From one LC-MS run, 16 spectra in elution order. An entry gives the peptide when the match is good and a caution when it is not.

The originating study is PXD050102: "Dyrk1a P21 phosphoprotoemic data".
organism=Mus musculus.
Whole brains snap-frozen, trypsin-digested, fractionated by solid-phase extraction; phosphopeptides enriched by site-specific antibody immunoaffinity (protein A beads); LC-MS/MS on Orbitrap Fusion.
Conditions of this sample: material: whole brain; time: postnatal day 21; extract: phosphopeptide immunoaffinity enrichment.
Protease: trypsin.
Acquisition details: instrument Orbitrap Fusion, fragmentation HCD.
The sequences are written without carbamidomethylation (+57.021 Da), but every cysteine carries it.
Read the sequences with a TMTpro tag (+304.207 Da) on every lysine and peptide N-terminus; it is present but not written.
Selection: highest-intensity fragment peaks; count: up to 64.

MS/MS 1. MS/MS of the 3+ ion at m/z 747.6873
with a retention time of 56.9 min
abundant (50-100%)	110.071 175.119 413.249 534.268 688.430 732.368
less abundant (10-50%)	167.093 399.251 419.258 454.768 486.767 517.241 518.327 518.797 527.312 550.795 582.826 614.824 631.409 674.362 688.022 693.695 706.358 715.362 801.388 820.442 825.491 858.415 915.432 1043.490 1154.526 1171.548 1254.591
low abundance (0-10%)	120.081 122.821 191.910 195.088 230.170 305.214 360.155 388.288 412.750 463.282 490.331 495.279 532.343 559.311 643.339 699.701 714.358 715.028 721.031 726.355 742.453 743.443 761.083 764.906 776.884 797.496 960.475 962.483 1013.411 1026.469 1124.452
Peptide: NVLGHM[Oxidation]QQGGS[Phospho]PTPFDR 98%
Intensity explained: 70% | Protein match: ATP-dependent 6-phosphofructokinase, muscle type (Pfkm, P47857) | Measured neutral mass: 2240.040 Da
Peak identities: {"y(1) +R": 175.119, "y(4) +PFD": 534.268, "y(6) +PT": 732.368, "y(9) +GGS[Phospho]": 1013.411, "b(1) +N": 419.258, "b(2) +V": 518.327, "b(3) +L": 631.409, "b(4) +G": 688.430, "b(5) +H": 825.491, "b(5)²⁺": 413.249, "b(6)²⁺ +M[Oxidation]": 486.767, "b(7)²⁺ +Q": 550.795, "b(8)²⁺ +Q": 614.824, "b(9)²⁺ +G": 643.339, "y(4)-NH3": 517.241, "y(6)-H2O": 714.358, "y(7)-H3PO4": 801.388, "y(8)-H3PO4": 858.415, "y(9)-H3PO4": 915.432, "y(10)-H3PO4": 1043.490, "y(10)-NH3": 1124.452, "y(11)-H3PO4": 1171.548, "b(11)-H3PO4²⁺": 706.358, "a(2)": 490.331, "a(5)": 797.496, "p-H3PO4³⁺": 715.028, "p-CH4SO³⁺": 726.355, "internal GH-CO": 167.093, "internal GH": 195.088, "internal PFD": 360.155, "Imm-H": 110.071, "Imm-F": 120.081, "intact tag": 305.214, "p-H3PO4³⁺ M+1": 715.362}

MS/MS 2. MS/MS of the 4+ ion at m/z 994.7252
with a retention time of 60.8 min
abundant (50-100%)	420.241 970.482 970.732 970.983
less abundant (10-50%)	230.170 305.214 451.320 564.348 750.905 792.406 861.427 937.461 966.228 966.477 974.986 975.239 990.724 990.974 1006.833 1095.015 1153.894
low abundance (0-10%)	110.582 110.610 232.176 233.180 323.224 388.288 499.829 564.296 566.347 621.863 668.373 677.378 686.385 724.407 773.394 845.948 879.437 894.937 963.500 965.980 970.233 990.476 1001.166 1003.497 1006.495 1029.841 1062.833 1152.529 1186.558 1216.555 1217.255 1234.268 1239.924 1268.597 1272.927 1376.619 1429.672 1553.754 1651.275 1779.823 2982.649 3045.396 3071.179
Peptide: NGSLDS[Phospho]PGKQDAEDEEDEEDEKDK 90%; NGS[Phospho]LDSPGKQDAEDEEDEEDEKDK 10%
Intensity explained: 29% | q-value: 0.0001 | Protein match: Nuclear migration protein nudC (Nudc, O35685) | Measured neutral mass: 3974.872 Da
Peak identities (first sequence): {"y(1) +K": 451.320, "y(2) +D": 566.347, "y(3)²⁺ +K": 499.829, "y(4)²⁺ +E": 564.348, "y(5)²⁺ +D": 621.863, "y(6)²⁺ +E": 686.385, "y(7)²⁺ +E": 750.905, "y(10)²⁺ +EED": 937.461, "y(13)²⁺ +AED": 1095.015, "y(14)²⁺ +D": 1152.529, "y(15)²⁺ +Q": 1216.555, "y(18)³⁺ +PGK": 1006.833, "y(23)³⁺": 1186.558, "y(6)-H2O²⁺": 677.378, "p-H3PO4⁴⁺": 970.233, "p-NH3⁴⁺": 990.476, "internal DEKD": 792.406, "intact tag": 305.214, "p-NH3⁴⁺ M+1": 990.724, "p-NH3⁴⁺ M+2": 990.974}

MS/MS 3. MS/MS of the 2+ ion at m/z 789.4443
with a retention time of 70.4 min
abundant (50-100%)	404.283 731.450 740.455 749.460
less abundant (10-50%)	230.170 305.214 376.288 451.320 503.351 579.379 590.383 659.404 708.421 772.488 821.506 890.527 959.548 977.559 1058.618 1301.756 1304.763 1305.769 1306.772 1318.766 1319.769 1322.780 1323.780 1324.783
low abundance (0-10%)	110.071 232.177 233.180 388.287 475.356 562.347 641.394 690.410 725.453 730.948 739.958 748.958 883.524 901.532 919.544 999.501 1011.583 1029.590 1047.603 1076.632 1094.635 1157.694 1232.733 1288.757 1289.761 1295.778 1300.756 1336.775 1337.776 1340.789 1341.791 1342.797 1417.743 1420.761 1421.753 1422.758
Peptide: VVSS[Phospho]IEQK 99%
Intensity explained: 47% | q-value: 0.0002 | Measured neutral mass: 1576.874 Da
Peak identities: {"y(1) +K": 451.320, "y(2) +Q": 579.379, "y(3) +E": 708.421, "y(4) +I": 821.506, "b(1) +V": 404.283, "b(2) +V": 503.351, "b(3) +S": 590.383, "b(6) +S[Phospho]IE": 999.501, "y(2)-NH3": 562.347, "y(3)-H2O": 690.410, "y(5)-H3PO4": 890.527, "y(6)-H3PO4": 977.559, "y(7)-H3PO4": 1076.632, "b(4)-H3PO4": 659.404, "b(5)-H3PO4": 772.488, "b(6)-H3PO4": 901.532, "b(7)-H3PO4": 1029.590, "a(1)": 376.288, "a(2)": 475.356, "p-H3PO4²⁺": 740.455, "intact tag": 305.214}

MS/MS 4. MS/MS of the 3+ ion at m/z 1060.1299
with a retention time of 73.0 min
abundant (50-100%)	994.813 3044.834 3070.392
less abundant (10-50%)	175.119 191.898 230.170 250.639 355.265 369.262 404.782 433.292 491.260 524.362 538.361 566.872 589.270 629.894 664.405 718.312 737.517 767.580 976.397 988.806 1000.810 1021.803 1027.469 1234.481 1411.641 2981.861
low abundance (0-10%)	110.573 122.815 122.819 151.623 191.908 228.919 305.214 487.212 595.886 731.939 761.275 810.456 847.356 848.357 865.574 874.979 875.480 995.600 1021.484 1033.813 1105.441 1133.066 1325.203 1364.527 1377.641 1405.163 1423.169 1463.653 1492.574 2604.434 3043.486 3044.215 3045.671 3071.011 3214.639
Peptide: KAGPLGGS[Phospho]S[Phospho]YEEEEEEEGGGGGER 55%; KAGPLGGS[Phospho]SY[Phospho]EEEEEEEGGGGGER 40%
Protein match: Nectin-1 (Nectin1, Q9JKF6) | Measured neutral mass: 3177.368 Da
Peak identities (first sequence): {"y(1) +R": 175.119, "y(7)": 589.270, "y(8) +E": 718.312, "y(9) +E": 847.356, "y(10) +E": 976.397, "y(11) +E": 1105.441, "y(12) +E": 1234.481, "y(14) +EE": 1492.574, "b(1) +K": 737.517, "b(1)²⁺": 369.262, "b(2)²⁺ +A": 404.782, "b(3) +G": 865.574, "b(3)²⁺": 433.292, "b(5)²⁺ +PL": 538.361, "b(6)²⁺ +G": 566.872, "b(8)-H3PO4²⁺": 629.894, "p-H3PO4³⁺": 1027.469, "intact tag": 305.214}

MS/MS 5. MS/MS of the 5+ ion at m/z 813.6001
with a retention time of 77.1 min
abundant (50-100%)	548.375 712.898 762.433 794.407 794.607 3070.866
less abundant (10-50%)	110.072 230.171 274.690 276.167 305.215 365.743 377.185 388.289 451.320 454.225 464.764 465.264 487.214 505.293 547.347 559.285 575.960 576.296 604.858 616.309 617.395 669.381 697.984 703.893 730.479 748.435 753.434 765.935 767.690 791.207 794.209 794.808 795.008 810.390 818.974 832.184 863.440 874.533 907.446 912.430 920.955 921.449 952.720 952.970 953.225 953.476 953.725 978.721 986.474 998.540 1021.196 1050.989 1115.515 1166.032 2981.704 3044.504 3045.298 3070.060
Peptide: AEVGKDESVITEEMNGKEMS[Phospho]PGHGPGETR 99%
Intensity explained: 35% | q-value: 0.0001 | Protein match: Band 4.1-like protein 2 (Epb41l2, O70318) | Measured neutral mass: 4062.964 Da
Peak identities: {"y(2) +TR": 276.167, "y(5) +PGE": 559.285, "y(6) +G": 616.309, "y(7)²⁺ +H": 377.185, "y(8) +G": 810.390, "y(9) +P": 907.446, "y(9)²⁺": 454.225, "y(14)²⁺": 912.430, "b(2) +AE": 505.293, "b(5)²⁺ +VGK": 547.347, "b(6)²⁺ +D": 604.858, "b(7)²⁺ +E": 669.381, "b(8)²⁺ +S": 712.898, "b(9)²⁺ +V": 762.433, "b(10)²⁺ +I": 818.974, "b(13)²⁺ +TEE": 998.540, "y(14)-H3PO4²⁺": 863.440, "b(8)-H2O²⁺": 703.893, "b(9)-H2O²⁺": 753.434, "Imm-H": 110.072, "intact tag": 305.215}

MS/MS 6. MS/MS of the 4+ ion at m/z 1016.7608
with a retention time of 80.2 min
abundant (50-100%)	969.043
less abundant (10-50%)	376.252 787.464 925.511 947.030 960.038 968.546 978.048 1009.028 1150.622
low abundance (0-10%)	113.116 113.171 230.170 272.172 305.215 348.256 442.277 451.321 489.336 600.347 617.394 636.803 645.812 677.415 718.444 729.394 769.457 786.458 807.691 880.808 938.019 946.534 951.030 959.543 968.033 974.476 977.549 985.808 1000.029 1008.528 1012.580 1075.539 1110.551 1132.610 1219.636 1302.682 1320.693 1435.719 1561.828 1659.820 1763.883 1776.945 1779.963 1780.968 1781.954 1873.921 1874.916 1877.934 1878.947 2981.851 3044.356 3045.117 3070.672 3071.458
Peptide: APDQEETNTLVANTS[Phospho]NSNGLKADQAEPEK 20%; APDQEETNTLVANTSNS[Phospho]NGLKADQAEPEK 20%; APDQEETNTLVANT[Phospho]SNSNGLKADQAEPEK 10%; APDQEETNT[Phospho]LVANTSNSNGLKADQAEPEK 10%
Measured neutral mass: 4063.014 Da
Peak identities (first sequence): {"y(1) +K": 451.321, "y(3) +PE": 677.415, "b(1) +A": 376.252, "b(6)": 974.476, "a(1)": 348.256, "intact tag": 305.215}

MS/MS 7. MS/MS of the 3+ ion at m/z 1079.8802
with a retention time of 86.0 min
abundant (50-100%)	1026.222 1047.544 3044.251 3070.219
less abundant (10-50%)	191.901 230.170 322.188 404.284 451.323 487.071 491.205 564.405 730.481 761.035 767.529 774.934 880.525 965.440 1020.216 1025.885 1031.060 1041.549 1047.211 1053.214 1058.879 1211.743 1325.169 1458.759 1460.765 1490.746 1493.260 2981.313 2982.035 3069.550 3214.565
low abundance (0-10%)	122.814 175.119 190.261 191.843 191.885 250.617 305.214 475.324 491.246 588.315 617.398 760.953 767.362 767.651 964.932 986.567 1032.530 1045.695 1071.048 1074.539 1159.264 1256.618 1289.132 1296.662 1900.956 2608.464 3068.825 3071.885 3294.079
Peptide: VAAALPGM[Oxidation]ESTQDRS[Phospho]REDMIDIK 85%
Intensity explained: 27% | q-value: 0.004 | Protein match: Ras-related protein Rab-6A (Rab6a, P35279) | Measured neutral mass: 3236.619 Da
Peak identities: {"y(1) +K": 451.323, "y(2) +I": 564.405, "y(9)": 1490.746, "b(1) +V": 404.284, "b(2) +A": 475.324, "b(4) +AA": 617.398, "b(5) +L": 730.481, "y(10)-H3PO4²⁺": 774.934, "b(12)-H2O": 1458.759, "p-H3PO4³⁺": 1047.211, "intact tag": 305.214, "p-H3PO4³⁺ M+1": 1047.544}

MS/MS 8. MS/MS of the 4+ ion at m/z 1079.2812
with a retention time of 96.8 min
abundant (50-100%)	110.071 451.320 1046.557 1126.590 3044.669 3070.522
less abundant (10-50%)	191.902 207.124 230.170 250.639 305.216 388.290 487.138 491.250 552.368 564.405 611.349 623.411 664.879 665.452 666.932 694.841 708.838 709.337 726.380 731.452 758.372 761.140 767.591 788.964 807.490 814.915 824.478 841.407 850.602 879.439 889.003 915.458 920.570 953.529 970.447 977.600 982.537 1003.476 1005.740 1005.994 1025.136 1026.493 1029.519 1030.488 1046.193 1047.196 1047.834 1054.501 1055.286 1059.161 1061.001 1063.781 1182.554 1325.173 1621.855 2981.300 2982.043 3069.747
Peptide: RAEETGM[Oxidation]SSEDDGLPRS[Phospho]PPEMSLLHDVGPGTTIK 70%; RAEETGM[Oxidation]S[Phospho]SEDDGLPRSPPEMSLLHDVGPGTTIK 5%; RAEETGM[Oxidation]SS[Phospho]EDDGLPRSPPEMSLLHDVGPGTTIK 5%
Measured neutral mass: 4313.096 Da
Peak identities (first sequence): {"y(1) +K": 451.320, "y(2) +I": 564.405, "y(3) +T": 665.452, "y(6) +PGT": 920.570, "y(7) +G": 977.600, "y(10)²⁺ +HDV": 664.879, "b(8)": 1182.554, "b(16)²⁺": 1026.493, "b(17)-H3PO4²⁺": 1061.001, "Imm-H": 110.071, "intact tag": 305.216}

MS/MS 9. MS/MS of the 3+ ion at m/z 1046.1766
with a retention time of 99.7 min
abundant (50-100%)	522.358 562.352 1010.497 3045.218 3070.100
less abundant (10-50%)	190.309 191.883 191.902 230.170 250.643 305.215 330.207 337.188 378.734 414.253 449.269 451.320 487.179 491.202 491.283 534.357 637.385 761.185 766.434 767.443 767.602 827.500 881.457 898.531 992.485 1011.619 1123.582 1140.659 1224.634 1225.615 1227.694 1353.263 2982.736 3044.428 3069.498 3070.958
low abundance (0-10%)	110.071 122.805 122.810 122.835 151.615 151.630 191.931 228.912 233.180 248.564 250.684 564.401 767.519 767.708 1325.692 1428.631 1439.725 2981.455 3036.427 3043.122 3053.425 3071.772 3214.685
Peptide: GSLPPAALESS[Phospho]DSTNTTIEDEDAK 45%; GSLPPAALESSDS[Phospho]TNTTIEDEDAK 40%; GSLPPAALESSDST[Phospho]NTTIEDEDAK 10%
Protein match: calcium/calmodulin-dependent protein kinase (Camk2b, Q5SVI1) | Measured neutral mass: 3135.508 Da
Peak identities (first sequence): {"y(1) +K": 451.320, "y(2) +A": 522.358, "y(3) +D": 637.385, "y(4) +E": 766.434, "y(5) +D": 881.457, "y(6) +E": 1010.497, "y(7) +I": 1123.582, "y(8) +T": 1224.634, "y(10) +NT": 1439.725, "b(2) +GS": 449.269, "b(3) +L": 562.352, "b(6) +PPA": 827.500, "b(7) +A": 898.531, "b(8) +L": 1011.619, "b(9) +E": 1140.659, "b(10) +S": 1227.694, "y(6)-H2O": 992.485, "a(3)": 534.357, "internal PPAA": 337.188, "intact tag": 305.215}

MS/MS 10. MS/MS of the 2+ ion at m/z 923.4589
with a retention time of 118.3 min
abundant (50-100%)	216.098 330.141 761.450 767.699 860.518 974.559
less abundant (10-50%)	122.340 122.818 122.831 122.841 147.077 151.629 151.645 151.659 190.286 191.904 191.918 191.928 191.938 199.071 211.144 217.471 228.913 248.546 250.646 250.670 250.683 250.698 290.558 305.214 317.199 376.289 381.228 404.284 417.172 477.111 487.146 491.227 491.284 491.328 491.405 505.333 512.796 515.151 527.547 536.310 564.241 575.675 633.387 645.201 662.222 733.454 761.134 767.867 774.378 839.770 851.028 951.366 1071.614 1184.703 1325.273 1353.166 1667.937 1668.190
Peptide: VTQQVNPIFSNS[Phospho]Q 98%
Intensity explained: 44% | Protein match: GMP reductase 2 (Gmpr2, Q99L27) | Measured neutral mass: 1844.903 Da
Peak identities: {"y(1) +Q": 147.077, "y(4) +SNS[Phospho]": 515.151, "y(5) +F": 662.222, "b(1) +V": 404.284, "b(2) +T": 505.333, "b(3) +Q": 633.387, "b(4) +Q": 761.450, "b(5) +V": 860.518, "b(6) +N": 974.559, "b(7) +P": 1071.614, "b(8) +I": 1184.703, "y(2)-H3PO4": 216.098, "y(3)-H3PO4": 330.141, "y(4)-H3PO4": 417.172, "y(5)-H3PO4": 564.241, "y(7)-H3PO4": 774.378, "a(1)": 376.289, "a(4)": 733.454, "internal PI": 211.144, "intact tag": 305.214}

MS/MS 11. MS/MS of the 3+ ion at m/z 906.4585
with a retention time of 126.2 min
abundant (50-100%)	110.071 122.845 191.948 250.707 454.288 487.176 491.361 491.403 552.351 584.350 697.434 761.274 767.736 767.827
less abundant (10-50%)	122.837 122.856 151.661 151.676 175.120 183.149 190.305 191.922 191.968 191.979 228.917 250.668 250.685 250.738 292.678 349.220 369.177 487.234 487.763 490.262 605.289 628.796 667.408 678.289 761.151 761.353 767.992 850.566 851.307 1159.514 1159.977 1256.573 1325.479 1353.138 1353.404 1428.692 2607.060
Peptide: AAHLPLLTIEPPSDS[Phospho]SVDLSDR 45%; AAHLPLLTIEPPSDSS[Phospho]VDLSDR 35%; AAHLPLLTIEPPS[Phospho]DSSVDLSDR 10%
Protein match: IQ motif and SEC7 domain-containing protein 2 (Iqsec2, Q5DU25) | Measured neutral mass: 2716.354 Da
Peak identities (first sequence): {"y(1) +R": 175.120, "y(4) +LSD": 490.262, "y(5) +D": 605.289, "b(3) +AAH": 584.350, "b(3)²⁺": 292.678, "b(4) +L": 697.434, "b(4)²⁺": 349.220, "b(6)²⁺ +PL": 454.288, "y(12)-H3PO4": 1256.573, "y(12)-H3PO4²⁺": 628.796, "b(8)-H2O²⁺": 552.351, "internal PLLTIE": 667.408, "Imm-H": 110.071}

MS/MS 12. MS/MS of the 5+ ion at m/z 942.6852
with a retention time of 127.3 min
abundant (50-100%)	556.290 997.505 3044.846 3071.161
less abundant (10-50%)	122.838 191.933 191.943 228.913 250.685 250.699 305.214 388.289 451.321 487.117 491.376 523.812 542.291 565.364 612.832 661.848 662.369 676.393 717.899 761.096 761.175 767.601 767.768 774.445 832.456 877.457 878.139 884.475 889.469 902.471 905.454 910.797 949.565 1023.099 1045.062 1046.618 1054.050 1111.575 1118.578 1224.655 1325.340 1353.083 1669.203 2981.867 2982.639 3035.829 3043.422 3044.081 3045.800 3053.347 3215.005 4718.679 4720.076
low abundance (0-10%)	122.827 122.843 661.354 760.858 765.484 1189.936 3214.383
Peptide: IEDSQPHIPLIDDTDLEEDAALKQNSS[Phospho]PPSSLNK 75%; IEDSQPHIPLIDDTDLEEDAALKQNS[Phospho]SPPSSLNK 15%
Protein match: Plasma membrane calcium-transporting ATPase 2 (Atp2b2, Q9R0K7) | Measured neutral mass: 4708.390 Da
Peak identities (first sequence): {"y(1) +K": 451.321, "y(2) +N": 565.364, "y(4) +SL": 765.484, "y(6) +PS": 949.565, "y(7) +P": 1046.618, "y(7)²⁺": 523.812, "b(3) +IED": 662.369, "b(5) +SQ": 877.457, "b(7) +PH": 1111.575, "b(7)²⁺": 556.290, "b(8) +I": 1224.655, "b(8)²⁺": 612.832, "b(9)²⁺ +P": 661.354, "b(10)²⁺ +L": 717.899, "b(11)²⁺ +I": 774.445, "b(13)²⁺ +DD": 889.469, "b(15)²⁺ +TD": 997.505, "b(16)²⁺ +L": 1054.050, "b(17)²⁺ +E": 1118.578, "intact tag": 305.214}

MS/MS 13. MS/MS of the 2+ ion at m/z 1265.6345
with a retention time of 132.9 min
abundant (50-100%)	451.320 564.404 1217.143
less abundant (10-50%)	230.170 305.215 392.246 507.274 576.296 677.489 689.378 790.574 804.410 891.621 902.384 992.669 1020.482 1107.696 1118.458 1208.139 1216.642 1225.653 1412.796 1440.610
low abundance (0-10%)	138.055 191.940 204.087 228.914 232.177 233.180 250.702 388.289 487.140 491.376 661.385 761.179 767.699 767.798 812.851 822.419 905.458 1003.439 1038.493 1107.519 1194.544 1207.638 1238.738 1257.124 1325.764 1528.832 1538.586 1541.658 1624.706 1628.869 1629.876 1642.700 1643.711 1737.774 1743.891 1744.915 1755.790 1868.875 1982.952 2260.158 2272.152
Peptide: SDS[Phospho]LDTDSSMDTTLILK 99%
Intensity explained: 79% | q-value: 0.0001 | Protein match: Centrosomal protein of 170 kDa (Cep170, Q6A065) | Measured neutral mass: 2529.254 Da
Peak identities: {"y(1) +K": 451.320, "y(2) +L": 564.404, "y(3) +I": 677.489, "y(4) +L": 790.574, "y(5) +T": 891.621, "y(6) +T": 992.669, "y(7) +D": 1107.696, "y(8) +M": 1238.738, "y(9) +S": 1325.764, "y(10) +S": 1412.796, "y(12) +TD": 1628.869, "y(13) +D": 1743.891, "b(1) +S": 392.246, "b(2) +D": 507.274, "b(5) +S[Phospho]LD": 902.384, "b(6) +T": 1003.439, "b(7) +D": 1118.458, "b(11)": 1538.586, "b(3)-H3PO4": 576.296, "b(4)-H3PO4": 689.378, "b(5)-H3PO4": 804.410, "b(6)-H3PO4": 905.458, "b(7)-H3PO4": 1020.482, "b(8)-H3PO4": 1107.519, "b(9)-H3PO4": 1194.544, "b(11)-H3PO4": 1440.610, "b(12)-H3PO4": 1541.658, "b(13)-H3PO4": 1642.700, "b(14)-H3PO4": 1755.790, "b(15)-H3PO4": 1868.875, "p-H3PO4²⁺": 1216.642, "p-NH3²⁺": 1257.124, "intact tag": 305.215, "p-H3PO4²⁺ M+1": 1217.143, "y(12) M+1": 1629.876, "b(13)-H3PO4 M+1": 1643.711}

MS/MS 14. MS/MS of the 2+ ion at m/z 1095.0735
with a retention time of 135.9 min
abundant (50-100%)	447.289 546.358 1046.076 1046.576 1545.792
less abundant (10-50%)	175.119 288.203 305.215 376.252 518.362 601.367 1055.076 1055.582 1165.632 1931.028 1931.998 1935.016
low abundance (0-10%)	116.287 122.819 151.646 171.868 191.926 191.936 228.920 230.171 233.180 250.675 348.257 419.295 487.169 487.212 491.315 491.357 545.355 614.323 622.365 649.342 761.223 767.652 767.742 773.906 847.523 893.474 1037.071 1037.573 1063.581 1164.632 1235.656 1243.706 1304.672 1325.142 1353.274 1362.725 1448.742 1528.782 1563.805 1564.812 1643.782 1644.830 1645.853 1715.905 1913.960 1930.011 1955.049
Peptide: AAVPSGAS[Phospho]TGIYEALELR 55%; AAVPS[Phospho]GASTGIYEALELR 35%
Measured neutral mass: 2188.132 Da
Peak identities (first sequence): {"y(1) +R": 175.119, "y(2) +L": 288.203, "y(5) +ALE": 601.367, "y(7) +YE": 893.474, "y(9) +GI": 1063.581, "y(10) +T": 1164.632, "y(15)": 1643.782, "b(1) +A": 376.252, "b(2) +A": 447.289, "b(3) +V": 546.358, "y(14)-H3PO4": 1448.742, "y(15)-H3PO4": 1545.792, "y(17)-H3PO4": 1715.905, "a(1)": 348.257, "a(2)": 419.295, "a(3)": 518.362, "p-H3PO4²⁺": 1046.076, "intact tag": 305.215, "p-H3PO4²⁺ M+1": 1046.576}

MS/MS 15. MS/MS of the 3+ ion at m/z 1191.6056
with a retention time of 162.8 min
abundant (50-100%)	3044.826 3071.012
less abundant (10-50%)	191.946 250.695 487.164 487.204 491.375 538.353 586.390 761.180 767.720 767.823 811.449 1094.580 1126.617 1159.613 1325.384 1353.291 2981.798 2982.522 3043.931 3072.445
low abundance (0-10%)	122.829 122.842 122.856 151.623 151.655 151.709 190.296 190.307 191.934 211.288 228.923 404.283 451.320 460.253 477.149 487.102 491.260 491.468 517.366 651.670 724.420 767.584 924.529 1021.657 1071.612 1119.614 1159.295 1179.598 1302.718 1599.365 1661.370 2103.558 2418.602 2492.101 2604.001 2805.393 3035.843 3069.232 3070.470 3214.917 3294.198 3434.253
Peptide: VLS[Phospho]PLRS[Phospho]PPLLGSESPYEDFLSADSK 50%; VLS[Phospho]PLRSPPLLGSES[Phospho]PYEDFLSADSK 20%; VLS[Phospho]PLRSPPLLGS[Phospho]ESPYEDFLSADSK 5%
Measured neutral mass: 3571.795 Da
Peak identities (first sequence): {"y(1) +K": 451.320, "y(2) +S": 538.353, "y(4) +AD": 724.420, "y(5) +S": 811.449, "y(6) +L": 924.529, "y(7) +F": 1071.612, "b(1) +V": 404.283, "b(2) +L": 517.366, "b(3)-H3PO4": 586.390, "b(7)-H3PO4": 1119.614}

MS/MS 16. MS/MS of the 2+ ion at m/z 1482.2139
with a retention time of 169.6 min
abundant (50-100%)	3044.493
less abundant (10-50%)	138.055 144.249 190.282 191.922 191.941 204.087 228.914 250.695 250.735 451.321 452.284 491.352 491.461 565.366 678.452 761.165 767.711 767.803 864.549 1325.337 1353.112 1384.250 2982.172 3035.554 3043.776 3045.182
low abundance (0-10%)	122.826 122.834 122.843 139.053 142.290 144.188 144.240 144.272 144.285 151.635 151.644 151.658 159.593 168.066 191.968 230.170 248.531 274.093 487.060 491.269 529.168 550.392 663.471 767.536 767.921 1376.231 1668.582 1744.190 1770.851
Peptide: FIIGSVS[Phospho]EDNS[Phospho]EDEISNLVK 30%; FIIGS[Phospho]VSEDNS[Phospho]EDEISNLVK 30%; FIIGS[Phospho]VS[Phospho]EDNSEDEISNLVK 25%
Protein match: Acetyl-CoA carboxylase 1 (Acaca, Q5SWU9) | Measured neutral mass: 2962.413 Da
Peak identities (first sequence): {"y(1) +K": 451.321, "y(2) +V": 550.392, "y(3) +L": 663.471, "y(5) +SN": 864.549, "b(1) +F": 452.284, "b(2) +I": 565.366, "b(3) +I": 678.452}